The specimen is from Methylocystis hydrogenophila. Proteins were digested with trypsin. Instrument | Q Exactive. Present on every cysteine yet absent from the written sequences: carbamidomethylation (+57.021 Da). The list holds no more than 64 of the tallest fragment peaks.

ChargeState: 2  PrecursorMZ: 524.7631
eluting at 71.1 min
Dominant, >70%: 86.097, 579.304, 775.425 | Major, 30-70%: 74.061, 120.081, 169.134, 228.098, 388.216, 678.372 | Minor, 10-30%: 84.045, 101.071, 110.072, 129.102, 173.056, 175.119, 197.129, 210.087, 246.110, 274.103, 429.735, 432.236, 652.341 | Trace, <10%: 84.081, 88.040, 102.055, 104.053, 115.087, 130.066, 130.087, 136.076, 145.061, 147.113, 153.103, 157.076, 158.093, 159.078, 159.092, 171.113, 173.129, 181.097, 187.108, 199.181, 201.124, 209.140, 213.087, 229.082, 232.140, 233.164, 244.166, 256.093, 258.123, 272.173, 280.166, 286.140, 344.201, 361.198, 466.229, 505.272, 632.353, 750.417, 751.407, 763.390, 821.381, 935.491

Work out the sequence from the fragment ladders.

In neutral form, the 2+ precursor at m/z 524.7631 has a mass of 1047.512 Da.

Reading the y ions from the C-terminus, with water plus a proton (19.018) as the start:
y1 175.119: +156.101 = R
y2 361.198: +186.079 = W
y3 432.236: +71.038 = A
y4 579.304: +147.068 = F
y5 678.372: +99.068 = V
y6 775.425: +97.053 = P
MH+ exceeds the last y ion by 273.09, corresponding to a gap consistent with S + W

b-ion series, N-terminus onward, starting at 1.007 (a proton):
b2 173.056: +172.049 = a gap consistent with D + G
b3 274.103: +101.047 = T

These steps get as far as [gap 172.049]TPVFAWR, leaving the gaps open.

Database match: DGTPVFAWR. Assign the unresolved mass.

DG accounts for the 172.049 gap (calc. 172.048).
Its calculated mass is 1047.514 Da, and the precursor gives 1047.512.

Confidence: confident
Marked peaks:
175.119 → y1
361.198 → y2
432.236 → y3
579.304 → y4
678.372 → y5
775.425 → y6
388.216 → y6++
173.056 → b2
274.103 → b3
158.093 → y1-NH3
429.735 → y7-H2O++
256.093 → b3-H2O
88.040 → a1
145.061 → a2
246.110 → a3
159.078 → int(GT)
169.134 → int(PV-CO)
197.129 → int(PV)
258.123 → int(AW)
74.061 → T immonium
120.081 → F immonium
159.092 → W immonium